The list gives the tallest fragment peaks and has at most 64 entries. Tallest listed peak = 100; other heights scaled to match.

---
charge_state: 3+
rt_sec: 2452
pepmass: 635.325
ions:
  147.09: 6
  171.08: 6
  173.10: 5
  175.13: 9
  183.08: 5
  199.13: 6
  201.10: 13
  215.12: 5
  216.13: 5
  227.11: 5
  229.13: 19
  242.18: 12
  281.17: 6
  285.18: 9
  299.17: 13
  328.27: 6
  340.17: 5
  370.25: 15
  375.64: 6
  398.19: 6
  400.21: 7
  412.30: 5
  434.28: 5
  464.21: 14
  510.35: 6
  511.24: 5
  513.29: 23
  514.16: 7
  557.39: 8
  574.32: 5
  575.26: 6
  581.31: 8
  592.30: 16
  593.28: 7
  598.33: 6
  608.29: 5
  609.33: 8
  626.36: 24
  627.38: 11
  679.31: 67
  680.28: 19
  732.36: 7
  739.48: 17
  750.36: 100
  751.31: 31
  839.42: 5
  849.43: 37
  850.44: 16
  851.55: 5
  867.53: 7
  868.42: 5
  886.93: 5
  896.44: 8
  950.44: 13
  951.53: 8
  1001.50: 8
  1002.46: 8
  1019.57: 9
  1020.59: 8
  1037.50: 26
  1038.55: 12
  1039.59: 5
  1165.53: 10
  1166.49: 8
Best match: IDVGQIIQSTVASQC[Carbamidomethyl]ER - 99%
Elemental formula: C78H134N24O29S
Intensity explained: 76%
Cleavages seen: 13 of 16
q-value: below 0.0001
Neutral mass: 1902.953 Da
Ions assigned:
mz,ion
175.13,y1+
464.21,y3+
592.30,y4+
679.31,y5+
340.17,y5++
750.36,y6+
375.64,y6++
849.43,y7+
950.44,y8+
1037.50,y9+
1165.53,y10+
229.13,b2+
328.27,b3+
513.29,b5+
626.36,b6+
739.48,b7+
370.25,b7++
867.53,b8+
434.28,b8++
575.26,y4-NH3+
732.36,y6-H2O+
510.35,y9-H2O++
886.93,y16-H2O++
608.29,b6-H2O+
609.33,b6-NH3+
201.10,a2+
598.33,a6+
514.16,b5+ 13C
593.28,y4+ 13C
627.38,b6+ 13C
680.28,y5+ 13C
751.31,y6+ 13C
850.44,y7+ 13C
951.53,y8+ 13C
1038.55,y9+ 13C
1166.49,y10+ 13C

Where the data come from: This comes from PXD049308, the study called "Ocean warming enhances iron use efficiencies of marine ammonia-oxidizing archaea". The sample derives from Nitrosopumilus maritimus SCM1. Experimental condition: strain: SCM1; material: whole cells; medium: trace metal clean medium with 1 mM ammonia. The enzyme used for digestion was trypsin. Data were collected on Orbitrap Fusion. Fragment m/z values are accurate only to about 0.5.